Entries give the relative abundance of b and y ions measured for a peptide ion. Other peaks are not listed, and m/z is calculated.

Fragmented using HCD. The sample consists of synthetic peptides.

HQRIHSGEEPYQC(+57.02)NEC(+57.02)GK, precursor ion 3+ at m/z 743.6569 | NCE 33
147.113 6% y1
204.134 15% y2
266.125 7% b2
336.688 16% b5 2+
364.165 25% y3
380.204 10% b6 2+
408.715 11% b7 2+
422.226 7% b3
473.236 47% b8 2+
493.208 7% y4
535.310 8% b4
537.757 100% b9 2+
578.232 46% y9 2+
586.284 28% b10 2+
607.250 14% y5
667.815 20% b11 2+
672.369 16% b5
731.845 15% b12 2+
759.401 2% b6
767.281 29% y6
811.860 4% b13 2+
816.422 1% b7
868.882 7% b14 2+
895.340 23% y7
933.403 10% b15 2+
945.465 15% b8
982.423 7% y16 2+
1013.418 2% b16 2+
1041.929 4% b17 2+
1058.403 17% y8
1074.508 41% b9
1155.456 49% y9
1284.498 4% y10
1334.624 1% b11

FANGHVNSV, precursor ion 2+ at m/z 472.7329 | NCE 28
118.086 30% y1
205.118 47% y2
219.113 78% b2
370.677 20% b7 2+
527.236 21% b5
555.289 21% y5
612.310 21% y6
626.305 19% b6
726.353 100% y7
740.347 32% b7
797.390 68% y8
827.379 28% b8

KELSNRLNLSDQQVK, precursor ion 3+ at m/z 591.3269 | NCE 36
147.113 100% y1
246.181 69% y2
258.145 20% b2
364.706 6% b6 2+
371.229 9% b3
374.240 11% y3
421.248 3% b7 2+
478.270 14% b8 2+
502.298 34% y4
534.812 17% b9 2+
572.304 6% b5
578.328 17% b10 2+
617.325 11% y5
635.841 77% b11 2+
657.860 9% y11 2+
699.870 43% b12 2+
701.376 54% y12 2+
704.357 26% y6
728.405 3% b6
757.918 97% y13 2+
763.900 14% b13 2+
813.434 26% b14 2+
817.441 9% y7
822.439 89% y14 2+
931.484 9% y8
955.532 9% b8
1044.568 9% y9
1068.616 3% b9
1270.675 34% b11

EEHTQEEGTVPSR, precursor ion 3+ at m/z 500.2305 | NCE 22
180.106 12% y3 2+
229.640 4% y4 2+
259.092 3% b2
280.164 2% y5 2+
308.674 1% y6 2+
359.204 100% y3
377.654 5% b6 2+
442.175 12% b7 2+
458.272 18% y4
470.686 4% b8 2+
521.210 9% b9 2+
559.320 10% y5
570.744 4% b10 2+
616.341 32% y6
625.258 4% b5
745.384 6% y7
754.300 11% b6
883.343 5% b7
940.364 7% b8
1041.412 11% b9
1140.480 2% b10

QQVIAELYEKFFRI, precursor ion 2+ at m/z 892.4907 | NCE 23
257.124 52% b2
288.203 7% y2
356.193 47% b3
435.271 16% y3
469.277 23% b4
540.314 9% b5
582.340 34% y4
622.837 7% y9 2+
669.357 14% b6
710.435 28% y5
714.898 11% y11 2+
764.432 33% y12 2+
782.441 11% b7
826.943 100% b13 2+
828.461 15% y13 2+
839.477 21% y6
1002.541 37% y7
1074.547 15% b9
1115.625 34% y8
1202.642 9% b10
1244.667 30% y9
1315.704 60% y10
1349.710 9% b11
1428.789 44% y11
1527.857 18% y12

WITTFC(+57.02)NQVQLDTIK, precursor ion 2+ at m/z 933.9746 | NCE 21
147.113 10% y1
260.197 6% y2
300.171 40% b2
361.245 16% y3
401.218 26% b3
476.271 23% y4
502.266 7% b4
589.356 22% y5
649.334 12% b5
683.345 17% y11 2+
717.414 32% y6
733.869 9% y12 2+
784.393 100% y13 2+
809.365 8% b6
816.483 20% y7
840.935 7% y14 2+
923.408 3% b7
944.541 9% y8
1051.467 6% b8
1058.584 27% y9
1150.535 14% b9
1218.615 69% y10
1278.594 6% b10
1365.683 40% y11
1391.678 8% b11
1466.731 34% y12
1506.705 8% b12
1567.778 54% y13

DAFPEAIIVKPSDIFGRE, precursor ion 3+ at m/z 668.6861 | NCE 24
148.060 4% y1
187.071 8% b2
334.140 13% b3
460.727 2% y8 2+
524.775 2% y9 2+
574.309 1% y10 2+
630.851 5% y11 2+
687.393 4% y12 2+
722.912 4% y13 2+
787.433 4% y14 2+
835.959 100% y15 2+
909.493 9% y16 2+
920.447 3% y8

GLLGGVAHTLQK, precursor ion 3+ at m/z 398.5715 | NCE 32
147.113 56% y1
171.113 90% b2
275.171 23% y2
284.197 3% b3
313.685 26% y5 2+
349.203 39% y6 2+
388.255 30% y3
398.240 4% b5
398.737 15% y7 2+
427.248 30% y8 2+
455.759 100% y9 2+
489.303 65% y4
512.301 15% y10 2+
626.362 63% y5
697.399 76% y6
705.404 1% b8
796.468 6% y7
853.489 12% y8
910.510 37% y9

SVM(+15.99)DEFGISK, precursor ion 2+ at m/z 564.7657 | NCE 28
147.113 4% y1
187.108 35% b2
234.145 25% y2
334.143 7% b3
347.229 3% y3
404.250 13% y4
449.170 5% b4
471.715 48% y8 2+
521.250 9% y9 2+
551.319 16% y5
578.213 3% b5
680.361 13% y6
782.303 2% b7
795.388 41% y7
942.424 100% y8

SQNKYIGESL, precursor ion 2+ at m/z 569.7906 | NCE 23
132.102 25% y1
216.098 43% b2
219.134 100% y2
348.177 4% y3
405.198 22% y4
458.236 7% b4
460.727 23% b8 2+
504.243 30% b9 2+
518.282 11% y5
621.299 15% b5
681.345 7% y6
734.383 64% b6
791.405 12% b7
809.440 9% y7
920.447 81% b8
923.483 70% y8
1007.479 31% b9

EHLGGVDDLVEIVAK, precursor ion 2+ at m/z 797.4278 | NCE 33
147.113 13% y1
218.150 25% y2
267.109 100% b2
317.218 16% y3
380.193 44% b3
430.302 12% y4
437.214 4% b4
468.725 3% b9 2+
494.236 4% b5
518.259 5% b10 2+
559.345 11% y5
582.780 5% b11 2+
593.304 5% b6
639.322 1% b12 2+
658.413 4% y6
708.331 2% b7
724.375 1% b14 2+
732.906 8% y14 2+
771.497 4% y7
823.358 5% b8
886.524 4% y8
936.442 12% b9
1001.551 7% y9
1035.510 8% b10
1100.620 2% y10
1157.641 6% y11
1164.553 17% b11
1214.663 26% y12
1277.637 6% b12
1327.747 18% y13
1376.706 2% b13